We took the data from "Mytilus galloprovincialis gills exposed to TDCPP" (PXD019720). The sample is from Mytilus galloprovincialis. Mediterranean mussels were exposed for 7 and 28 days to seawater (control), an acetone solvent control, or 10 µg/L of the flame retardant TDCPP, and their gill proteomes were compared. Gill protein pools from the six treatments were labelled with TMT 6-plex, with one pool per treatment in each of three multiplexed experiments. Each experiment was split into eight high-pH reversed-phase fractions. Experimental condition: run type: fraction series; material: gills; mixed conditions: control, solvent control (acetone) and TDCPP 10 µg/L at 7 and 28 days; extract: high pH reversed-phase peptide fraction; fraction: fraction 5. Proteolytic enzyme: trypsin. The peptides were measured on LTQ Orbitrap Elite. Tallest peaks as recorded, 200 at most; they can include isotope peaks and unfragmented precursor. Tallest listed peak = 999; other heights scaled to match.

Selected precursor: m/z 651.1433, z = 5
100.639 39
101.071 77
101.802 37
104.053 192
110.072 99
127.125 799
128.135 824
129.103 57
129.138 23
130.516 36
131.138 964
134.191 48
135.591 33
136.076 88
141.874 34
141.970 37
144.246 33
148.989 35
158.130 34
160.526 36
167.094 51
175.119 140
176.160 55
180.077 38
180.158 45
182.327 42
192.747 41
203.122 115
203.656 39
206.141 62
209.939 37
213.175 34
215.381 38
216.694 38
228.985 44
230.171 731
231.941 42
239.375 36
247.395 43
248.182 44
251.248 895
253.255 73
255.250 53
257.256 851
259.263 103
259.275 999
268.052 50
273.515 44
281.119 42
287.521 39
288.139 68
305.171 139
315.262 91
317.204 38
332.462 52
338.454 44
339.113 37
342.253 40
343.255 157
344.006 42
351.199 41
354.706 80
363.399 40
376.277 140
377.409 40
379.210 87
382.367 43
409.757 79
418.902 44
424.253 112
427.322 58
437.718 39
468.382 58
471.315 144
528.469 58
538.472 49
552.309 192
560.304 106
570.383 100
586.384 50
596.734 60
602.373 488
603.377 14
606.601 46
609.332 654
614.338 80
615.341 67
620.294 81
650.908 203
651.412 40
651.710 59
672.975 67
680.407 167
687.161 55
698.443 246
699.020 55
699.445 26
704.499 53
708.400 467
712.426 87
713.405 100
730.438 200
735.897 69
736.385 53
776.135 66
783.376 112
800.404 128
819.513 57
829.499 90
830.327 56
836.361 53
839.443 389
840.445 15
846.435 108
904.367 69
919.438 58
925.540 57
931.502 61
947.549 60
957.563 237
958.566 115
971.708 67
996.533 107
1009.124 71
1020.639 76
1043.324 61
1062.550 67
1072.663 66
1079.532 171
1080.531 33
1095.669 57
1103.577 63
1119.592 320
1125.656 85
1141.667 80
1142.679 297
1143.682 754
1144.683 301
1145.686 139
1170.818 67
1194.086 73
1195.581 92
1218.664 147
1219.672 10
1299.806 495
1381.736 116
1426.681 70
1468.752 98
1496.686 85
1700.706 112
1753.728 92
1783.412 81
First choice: [+229.1629]-H[+57.0215]QGVMVGMGQK[+229.1629]DSYVGDEAQSK[+229.1629]R, 90%
Modifications: a TMT 6/10/11-plex tag on the N-terminus, carbamidomethylation on H1, a TMT 6/10/11-plex tag on K11 and a TMT 6/10/11-plex tag on K22 | Calculated monoisotopic mass: 3250.6796 Da | Backbone bonds with an ion: 12 of 22 | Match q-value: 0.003
What each peak is:
mz,ion
101.07,Q immonium
104.05,M immonium
110.07,H immonium
127.13,reporter ion
128.14,reporter ion
129.14,reporter ion
131.14,reporter ion
136.08,Y immonium
175.12,y1
230.17,tag ion
288.14,int(GVM)
305.17,b3(2+)
354.71,b4(2+)
409.76,y5(2+)
424.25,b1
552.31,b2
560.30,y8(2+)
609.33,b3
680.41,a4
708.40,b4
730.44,y4-17
839.44,b5
840.45,b5 iso1
947.55,y6
1119.59,y8
1218.66,y9
1219.67,y9 iso1
1381.74,y10
1468.75,y11